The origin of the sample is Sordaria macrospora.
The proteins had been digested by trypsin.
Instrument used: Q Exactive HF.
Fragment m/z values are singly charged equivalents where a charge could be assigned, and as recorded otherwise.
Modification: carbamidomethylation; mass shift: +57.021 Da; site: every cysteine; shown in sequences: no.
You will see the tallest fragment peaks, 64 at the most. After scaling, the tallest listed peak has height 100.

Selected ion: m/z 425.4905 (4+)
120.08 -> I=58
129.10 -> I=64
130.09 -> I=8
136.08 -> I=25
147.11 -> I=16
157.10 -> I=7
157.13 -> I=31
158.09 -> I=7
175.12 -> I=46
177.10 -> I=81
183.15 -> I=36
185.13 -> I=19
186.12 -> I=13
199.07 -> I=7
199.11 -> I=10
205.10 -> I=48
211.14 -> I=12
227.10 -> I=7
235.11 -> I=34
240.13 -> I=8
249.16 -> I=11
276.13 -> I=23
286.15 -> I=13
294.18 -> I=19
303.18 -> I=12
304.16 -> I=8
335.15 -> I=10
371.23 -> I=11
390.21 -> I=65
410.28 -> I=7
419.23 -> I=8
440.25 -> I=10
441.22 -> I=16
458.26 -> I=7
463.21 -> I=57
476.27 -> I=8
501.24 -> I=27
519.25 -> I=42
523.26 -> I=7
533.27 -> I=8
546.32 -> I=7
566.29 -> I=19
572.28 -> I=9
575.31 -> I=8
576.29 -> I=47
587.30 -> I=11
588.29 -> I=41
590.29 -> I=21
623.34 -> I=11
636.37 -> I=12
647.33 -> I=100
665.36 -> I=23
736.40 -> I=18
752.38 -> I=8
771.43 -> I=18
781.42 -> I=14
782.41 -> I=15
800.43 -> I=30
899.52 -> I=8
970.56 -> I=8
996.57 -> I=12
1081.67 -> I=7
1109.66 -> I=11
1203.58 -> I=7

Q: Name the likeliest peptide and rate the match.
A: KELSEALKPIAESQR (confidence 99%)

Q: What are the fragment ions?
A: 158.09 -> y1-NH3, 175.12 -> y1, 240.13 -> b2-H2O, 286.15 -> y2-NH3, 303.18 -> y2, 371.23 -> b3, 390.21 -> y3, 410.28 -> internal ALKP, 440.25 -> b4-H2O, 458.26 -> b4, 501.24 -> y4-H2O, 519.25 -> y4, 572.28 -> y5-H2O, 587.30 -> b5, 590.29 -> y5, 771.43 -> b7, 782.41 -> y7-H2O, 800.43 -> y7, 899.52 -> b8, 996.57 -> b9, 1081.67 -> a10, 1109.66 -> b10

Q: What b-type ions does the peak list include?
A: b3, b4, b5, b7, b8, b9 and b10.

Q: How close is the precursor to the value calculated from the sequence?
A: The error is +1.0 ppm relative to the theoretical m/z of 425.4901.

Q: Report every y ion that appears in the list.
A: y1, y2, y3, y4, y5 and y7.